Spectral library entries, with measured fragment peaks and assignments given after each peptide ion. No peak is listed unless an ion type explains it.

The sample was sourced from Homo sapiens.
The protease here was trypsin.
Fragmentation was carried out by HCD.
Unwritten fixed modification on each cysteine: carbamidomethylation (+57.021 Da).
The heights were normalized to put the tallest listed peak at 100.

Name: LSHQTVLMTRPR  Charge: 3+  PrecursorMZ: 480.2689
110.071 [26.9%] imm. H
173.128 [9.9%] a2
175.118 [5.4%] y1
201.122 [7.8%] b2
207.086 [1.9%] internal SH-H2O
225.097 [13.4%] internal SH
266.123 [6.3%] internal HQ
272.170 [5.1%] y2
320.170 [7.3%] b3-H2O
330.680 [1.7%] y5²⁺
338.181 [8.1%] b3
353.156 [1.8%] internal SHQ
387.223 [2.6%] y6²⁺
413.563 [100.0%] y10³⁺
436.757 [4.3%] y7²⁺
442.573 [53.9%] y11³⁺
466.240 [2.7%] b4
474.264 [9.3%] precursor-H2O³⁺
474.597 [11.8%] precursor-NH3³⁺
478.280 [1.6%] y8-H2O²⁺
487.283 [50.6%] y8²⁺
512.291 [7.1%] y4-NH3
542.307 [11.7%] y9-H2O²⁺
542.803 [15.5%] y9-NH3²⁺
551.312 [93.6%] y9²⁺
619.841 [28.0%] y10²⁺
643.333 [8.4%] y5-NH3
654.350 [6.1%] y11-H2O²⁺
663.357 [20.6%] y11²⁺
756.418 [4.0%] y6-NH3
773.445 [2.3%] y6
Confidence: 0.99

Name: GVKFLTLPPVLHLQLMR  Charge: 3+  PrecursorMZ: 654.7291
101.071 [5.3%] imm. Q
110.071 [14.9%] imm. H
120.081 [31.4%] imm. F
129.102 [100.0%] a2
169.133 [4.3%] internal PV-CO
175.119 [14.3%] y1
183.149 [4.9%] internal LP-CO
187.144 [16.5%] internal LT-CO
197.128 [7.8%] internal PV
211.144 [4.4%] internal LP
215.139 [11.2%] internal LT
233.164 [5.2%] internal FL-CO
242.150 [7.3%] internal LQ
261.159 [6.2%] internal FL
268.165 [14.1%] b3-NH3
294.180 [5.2%] internal PPV
344.196 [8.5%] internal FLT-H2O
362.207 [10.4%] internal FLT
399.223 [5.0%] y6²⁺
414.245 [5.3%] b4-H2O
432.260 [11.9%] b4
545.341 [4.5%] b5
547.297 [7.6%] y4
553.828 [12.7%] y9²⁺
602.354 [97.3%] y10²⁺
658.893 [4.5%] y11²⁺
660.389 [10.9%] y5
759.467 [6.0%] b7
797.445 [11.8%] y6
910.524 [9.4%] y7
1106.647 [16.6%] y9
1203.700 [29.6%] y10
Confidence: 0.99

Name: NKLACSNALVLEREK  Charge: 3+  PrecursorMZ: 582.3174
102.055 [24.0%] imm. E
129.102 [100.0%] y1-H2O
130.086 [16.2%] y1-NH3
133.043 [10.7%] imm. C(cam)
147.112 [25.5%] y1
185.127 [7.4%] internal LA
226.118 [29.2%] b2-NH3
243.146 [20.5%] b2
337.693 [8.3%] y5²⁺
356.228 [15.0%] b3
387.228 [8.8%] y6²⁺
394.689 [8.0%] b7²⁺
430.207 [16.4%] b8²⁺
432.255 [12.5%] y3
561.300 [25.7%] y4
659.843 [15.4%] y11²⁺
674.383 [69.1%] y5
695.358 [32.9%] y12²⁺
751.901 [30.2%] y13²⁺
773.450 [77.7%] y6
788.371 [10.8%] b7
842.383 [7.0%] b8-NH3
859.405 [26.5%] b8
886.539 [24.8%] y7
957.575 [10.1%] y8
972.491 [12.7%] b9
1158.653 [7.7%] y10
Confidence: 0.99